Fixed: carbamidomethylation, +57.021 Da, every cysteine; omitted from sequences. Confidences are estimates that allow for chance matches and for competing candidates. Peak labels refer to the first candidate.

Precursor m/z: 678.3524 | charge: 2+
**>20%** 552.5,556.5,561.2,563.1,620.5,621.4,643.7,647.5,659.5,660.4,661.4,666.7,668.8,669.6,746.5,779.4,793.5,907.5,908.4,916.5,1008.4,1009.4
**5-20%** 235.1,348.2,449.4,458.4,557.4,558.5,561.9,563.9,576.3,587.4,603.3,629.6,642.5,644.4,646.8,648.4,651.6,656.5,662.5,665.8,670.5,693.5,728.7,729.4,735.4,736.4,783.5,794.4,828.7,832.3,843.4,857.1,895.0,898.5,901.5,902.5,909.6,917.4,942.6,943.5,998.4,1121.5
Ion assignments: 458.4 y4 | 621.4 y5 +Y | 736.4 y6 +D | 793.5 y7 +G | 907.5 y8 +N | 1008.4 y9 +T | 1121.5 y10 +L | 561.2 y10++ | 235.1 b2 +YA | 348.2 b3 +L | 449.4 b4 +T | 735.4 b7 +NGD | 898.5 b8 +Y | 603.3 b6-NH3 | 669.6 parent-H2O++ | 794.4 y7 isotope | 908.4 y8 isotope | 1009.4 y9 isotope
Candidate peptides: {"YALTNGDYGIIR": "99%"}
Molecular formula: C61H94N16O19
Calculated mass: 1354.6881 Da
Precursor mass error: +1.6 ppm
Share of listed intensity explained: 41%
Bond coverage: 7 of 11
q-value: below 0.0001
Precursor neutral mass: 1354.690 Da
Residues the ladder does not order: Y1-A2, G9-R12

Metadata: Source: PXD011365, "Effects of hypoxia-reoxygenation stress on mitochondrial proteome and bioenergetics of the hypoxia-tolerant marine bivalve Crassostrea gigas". Biological source: Magallana gigas. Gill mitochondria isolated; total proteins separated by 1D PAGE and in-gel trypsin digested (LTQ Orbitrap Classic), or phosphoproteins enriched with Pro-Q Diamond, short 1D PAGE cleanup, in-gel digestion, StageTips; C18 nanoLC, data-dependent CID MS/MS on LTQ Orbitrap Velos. Sample details: material: gill mitochondria; extract: phosphoprotein-enriched mitochondrial proteins. Proteolysis was carried out with trypsin. Fragment tolerance: 0.5 m/z.